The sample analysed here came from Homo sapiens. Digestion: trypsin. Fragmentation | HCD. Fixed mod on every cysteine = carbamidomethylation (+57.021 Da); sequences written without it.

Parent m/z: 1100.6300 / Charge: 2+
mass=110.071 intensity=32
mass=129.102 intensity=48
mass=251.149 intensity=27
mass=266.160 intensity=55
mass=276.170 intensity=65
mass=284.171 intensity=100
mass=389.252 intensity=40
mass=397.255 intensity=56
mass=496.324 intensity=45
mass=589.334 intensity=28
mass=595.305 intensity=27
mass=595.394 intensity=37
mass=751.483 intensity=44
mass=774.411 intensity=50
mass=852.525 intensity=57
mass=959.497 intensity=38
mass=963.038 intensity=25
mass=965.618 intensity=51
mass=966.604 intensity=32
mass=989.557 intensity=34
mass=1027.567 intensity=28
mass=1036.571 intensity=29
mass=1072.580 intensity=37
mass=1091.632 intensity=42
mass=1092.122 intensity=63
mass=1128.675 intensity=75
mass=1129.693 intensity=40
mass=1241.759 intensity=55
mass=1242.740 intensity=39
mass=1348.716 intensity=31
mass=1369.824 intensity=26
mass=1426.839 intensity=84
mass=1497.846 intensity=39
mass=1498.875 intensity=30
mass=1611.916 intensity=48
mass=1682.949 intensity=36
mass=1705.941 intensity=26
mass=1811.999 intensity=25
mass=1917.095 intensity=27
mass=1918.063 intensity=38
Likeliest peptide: FKIEANAGQLYLTGVVVLHK
ID confidence: 95%
Modifications: none; Chemical formula: C103H166N26O27; Calculated monoisotopic mass: 2199.2416 Da; Precursor error: +1.8 ppm; Matched intensity: 80%; Taxon: Homo sapiens; Neutral mass: 2199.245 Da
Peaks accounted for:
110.07 → imm(H)
129.10 → y1-H2O
251.15 → internal LH
266.16 → y2-H2O
276.17 → b2
284.17 → y2
389.25 → b3
397.26 → y3
496.32 → y4
589.33 → b5
595.39 → y5
751.48 → y7
774.41 → b7
852.53 → y8
959.50 → b9
963.04 → y18++
965.62 → y9
1027.57 → b19++
1072.58 → b10
1091.63 → precursor-H2O++
1092.12 → precursor-NH3++
1128.68 → y10
1241.76 → y11
1348.72 → b12
1369.82 → y12
1426.84 → y13
1611.92 → y15
1682.95 → y16
1812.00 → y17
1917.10 → b18